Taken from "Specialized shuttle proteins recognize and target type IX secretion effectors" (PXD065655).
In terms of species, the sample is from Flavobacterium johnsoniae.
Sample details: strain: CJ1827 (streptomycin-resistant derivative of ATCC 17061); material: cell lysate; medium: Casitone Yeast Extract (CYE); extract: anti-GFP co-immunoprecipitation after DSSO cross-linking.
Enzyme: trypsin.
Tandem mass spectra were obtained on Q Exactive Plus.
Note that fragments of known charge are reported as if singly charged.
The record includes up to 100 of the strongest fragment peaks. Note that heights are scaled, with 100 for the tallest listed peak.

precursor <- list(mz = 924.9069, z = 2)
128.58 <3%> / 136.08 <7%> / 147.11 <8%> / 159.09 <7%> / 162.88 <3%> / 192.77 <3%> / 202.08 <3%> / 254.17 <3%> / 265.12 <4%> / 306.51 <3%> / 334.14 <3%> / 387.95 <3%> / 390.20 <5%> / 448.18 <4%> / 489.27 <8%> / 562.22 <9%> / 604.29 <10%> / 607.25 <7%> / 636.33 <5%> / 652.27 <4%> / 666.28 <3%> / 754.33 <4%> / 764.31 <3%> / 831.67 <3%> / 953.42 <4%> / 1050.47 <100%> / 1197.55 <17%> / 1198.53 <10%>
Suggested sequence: YTSNWFPSFDDVNEK - almost certain
Mods: none
Elemental formula: C85H113N19O28
Mass error: -0.5 ppm
Share of listed intensity explained: 78%
Bond coverage: 8 of 14
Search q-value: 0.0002
Observed mass: 1847.799 Da
Residues whose order the peaks leave open: Y1-T2, S3-W5, S8-D10, N13-E14
Peak identities:
136.08  Y immonium
147.11  y1
159.09  W immonium
202.08  internal-SN
265.12  b2
334.14  b3-H2O
390.20  y3
448.18  b4-H2O
489.27  y4
562.22  internal-PSFDD
604.29  y5
652.27  b5
953.42  y8
1050.47  y9
1197.55  y10